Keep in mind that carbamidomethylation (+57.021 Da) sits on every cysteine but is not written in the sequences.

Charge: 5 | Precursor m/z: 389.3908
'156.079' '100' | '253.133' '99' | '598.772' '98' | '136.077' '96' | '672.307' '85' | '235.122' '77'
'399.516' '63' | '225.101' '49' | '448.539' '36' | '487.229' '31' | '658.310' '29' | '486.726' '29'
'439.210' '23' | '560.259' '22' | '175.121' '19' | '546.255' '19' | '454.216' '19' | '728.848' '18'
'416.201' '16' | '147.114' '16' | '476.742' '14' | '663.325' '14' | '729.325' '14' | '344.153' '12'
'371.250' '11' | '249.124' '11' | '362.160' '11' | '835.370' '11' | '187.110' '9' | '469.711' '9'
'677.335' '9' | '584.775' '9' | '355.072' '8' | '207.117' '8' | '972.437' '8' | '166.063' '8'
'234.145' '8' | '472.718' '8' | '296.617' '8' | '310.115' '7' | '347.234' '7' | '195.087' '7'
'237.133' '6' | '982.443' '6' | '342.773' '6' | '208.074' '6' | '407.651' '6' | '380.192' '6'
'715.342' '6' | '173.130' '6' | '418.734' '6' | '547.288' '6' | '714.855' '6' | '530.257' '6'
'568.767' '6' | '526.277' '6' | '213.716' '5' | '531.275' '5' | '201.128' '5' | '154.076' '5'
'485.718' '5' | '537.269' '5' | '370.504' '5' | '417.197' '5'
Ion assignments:
ion	m/z
y(1)	156.08
y(2)	253.13
b(10)++	598.77
imm Y	136.08
b(11)++	672.31
y(2)-H2O	235.12
b(10)+++	399.52
b(2)	225.10
b(11)+++	448.54
y(4)	487.23
b(12)++	728.85
y(3)	416.20
b(3)-H2O	344.15
b(3)	362.16
b(8)++	485.72
Peptide call: SHHGEHERPEFIAYPH
Chance of being right: 0.99
PTMs: none; Theoretical neutral mass: 1941.8870 Da; Bond coverage: 9 of 15; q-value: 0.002; Peptide ends: one end was not made by the enzyme; Order not fixed by the main ion series: S1-H2, G4-R8, P9-E10

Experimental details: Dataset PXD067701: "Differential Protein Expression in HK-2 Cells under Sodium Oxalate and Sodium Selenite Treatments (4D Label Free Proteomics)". The sample was obtained from Homo sapiens. The sample: strain: HK-2; material: cells; treatment: sodium oxalate. Protease for the digest: trypsin. The peptide ions were fragmented by HCD; the mass spectrometer was Q Exactive.